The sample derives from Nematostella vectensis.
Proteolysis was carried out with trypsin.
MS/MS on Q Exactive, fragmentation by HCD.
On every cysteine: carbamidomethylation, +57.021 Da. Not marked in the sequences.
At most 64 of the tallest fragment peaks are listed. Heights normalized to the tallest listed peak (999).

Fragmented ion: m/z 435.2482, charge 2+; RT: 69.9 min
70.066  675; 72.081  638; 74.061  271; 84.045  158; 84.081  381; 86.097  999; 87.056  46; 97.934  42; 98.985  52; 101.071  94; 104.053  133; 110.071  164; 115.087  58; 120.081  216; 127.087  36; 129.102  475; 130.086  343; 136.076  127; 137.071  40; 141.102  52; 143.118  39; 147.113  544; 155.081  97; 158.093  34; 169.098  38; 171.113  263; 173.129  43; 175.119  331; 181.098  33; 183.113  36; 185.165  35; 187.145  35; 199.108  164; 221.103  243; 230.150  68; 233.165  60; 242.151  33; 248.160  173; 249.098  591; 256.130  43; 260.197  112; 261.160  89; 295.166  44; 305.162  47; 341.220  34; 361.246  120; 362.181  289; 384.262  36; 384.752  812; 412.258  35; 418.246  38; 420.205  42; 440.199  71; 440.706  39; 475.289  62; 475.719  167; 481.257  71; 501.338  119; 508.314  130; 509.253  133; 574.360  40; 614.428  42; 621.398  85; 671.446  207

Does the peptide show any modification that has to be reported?
Yes, namely cyclisation to pyroglutamate on the N-terminus.

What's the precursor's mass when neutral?
It is 868.482 Da, since (m/z − 1.00728) × 2 gives that value.

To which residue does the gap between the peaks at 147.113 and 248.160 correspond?
The step is 101.047; threonine (T) has residue mass 101.048 and matches it.

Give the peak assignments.
74.06: Imm-T, 84.05: a1, 84.08: Imm-K-NH3, 86.10: Imm-L/I, 101.07: Imm-Q, 110.07: Imm-H, 120.08: Imm-F, 129.10: y1-H2O, 130.09: y1-NH3, 147.11: y1, 221.10: a2, 230.15: y2-H2O, 248.16: y2, 249.10: b2, 361.25: y3, 362.18: b3, 475.29: int. LFLT, 481.26: a4, 508.31: y4, 509.25: b4, 621.40: y5

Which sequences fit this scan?
[-17.0265]-QHLFLTK - 99%
Likely interfering peptide: TPGIAGIIK (2+), giving 199.11: b2, 256.13: b3, 260.20: y2, 501.34: y5, 614.43: y6, 671.45: y7